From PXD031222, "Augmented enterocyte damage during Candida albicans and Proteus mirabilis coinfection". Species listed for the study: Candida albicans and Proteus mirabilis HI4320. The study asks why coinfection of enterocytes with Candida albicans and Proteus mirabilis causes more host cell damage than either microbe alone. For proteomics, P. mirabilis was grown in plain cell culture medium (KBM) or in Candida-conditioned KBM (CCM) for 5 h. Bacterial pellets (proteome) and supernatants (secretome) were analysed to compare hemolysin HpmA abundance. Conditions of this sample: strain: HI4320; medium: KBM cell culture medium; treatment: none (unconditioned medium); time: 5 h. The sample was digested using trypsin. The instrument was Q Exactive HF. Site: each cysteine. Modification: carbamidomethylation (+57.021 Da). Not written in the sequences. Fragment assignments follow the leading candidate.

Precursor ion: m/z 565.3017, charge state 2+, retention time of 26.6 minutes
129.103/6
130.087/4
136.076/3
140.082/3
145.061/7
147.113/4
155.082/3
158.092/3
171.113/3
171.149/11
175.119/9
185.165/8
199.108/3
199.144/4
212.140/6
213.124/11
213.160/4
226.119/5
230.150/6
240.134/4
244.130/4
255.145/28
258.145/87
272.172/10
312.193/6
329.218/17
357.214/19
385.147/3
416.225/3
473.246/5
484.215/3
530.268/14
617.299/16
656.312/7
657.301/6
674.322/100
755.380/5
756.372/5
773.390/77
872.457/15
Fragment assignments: y8 674.322 | b3 258.145 | y9 773.390 | y2-NH3 255.145 | b4 357.214 | a4 329.218 | y7 617.299 | y10 872.457 | y6 530.268 | internal VV-CO 171.149 | y2 272.172 | y1 175.119 | internal LV-CO 185.165 | y8-H2O 656.312 | b2 145.061 | a3 230.150 | y8-NH3 657.301 | y9-H2O 755.380 | y5 473.246 | internal VGS-H2O 226.119 | internal VV 199.144 | internal LV 213.160 | internal VGS 244.130 | b3-H2O 240.134 | y1-NH3 158.092 | y4 416.225 | internal GL 171.113
Candidates, best first:
- SGLVVGSGGGSPR	very strong
Molecular formula: C46H80N16O17; Precursor error: +0.1 ppm; Share of listed intensity explained: 89%; Bonds covered: 10 of 12; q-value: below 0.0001; Organism: Proteus mirabilis; Neutral mass: 1128.589 Da; Residues the ladder does not order: S1-G2, G10-S11